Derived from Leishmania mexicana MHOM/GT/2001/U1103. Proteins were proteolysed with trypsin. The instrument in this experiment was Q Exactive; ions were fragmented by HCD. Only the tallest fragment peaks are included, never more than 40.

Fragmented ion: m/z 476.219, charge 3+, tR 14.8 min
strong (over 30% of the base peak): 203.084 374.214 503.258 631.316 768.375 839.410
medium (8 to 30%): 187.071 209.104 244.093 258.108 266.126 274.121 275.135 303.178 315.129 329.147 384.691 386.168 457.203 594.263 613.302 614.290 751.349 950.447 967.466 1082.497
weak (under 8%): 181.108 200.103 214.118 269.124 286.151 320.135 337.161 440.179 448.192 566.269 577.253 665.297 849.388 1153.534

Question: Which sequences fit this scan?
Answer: MAAADQAHQEAQR (confidence 0.90)

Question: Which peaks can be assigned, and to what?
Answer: 181.108 [AH-CO internal] | 187.071 [AD internal] | 200.103 [QA internal] | 203.084 [b2] | 209.104 [AH internal] | 214.118 [AAA internal] | 244.093 [DQ internal] | 258.108 [QE internal] | 266.126 [HQ internal] | 274.121 [b3] | 286.151 [y2-NH3] | 303.178 [y2] | 315.129 [ADQ internal] | 329.147 [QEA internal] | 337.161 [QAH internal] | 374.214 [y3] | 384.691 [y6^2] | 386.168 [AADQ internal] | 457.203 [QEAQ internal] | 503.258 [y4] | 613.302 [y5-H2O] | 614.290 [y5-NH3] | 631.316 [y5] | 751.349 [y6-NH3] | 768.375 [y6] | 839.410 [y7] | 950.447 [y8-NH3] | 967.466 [y8] | 1082.497 [y9] | 1153.534 [y10]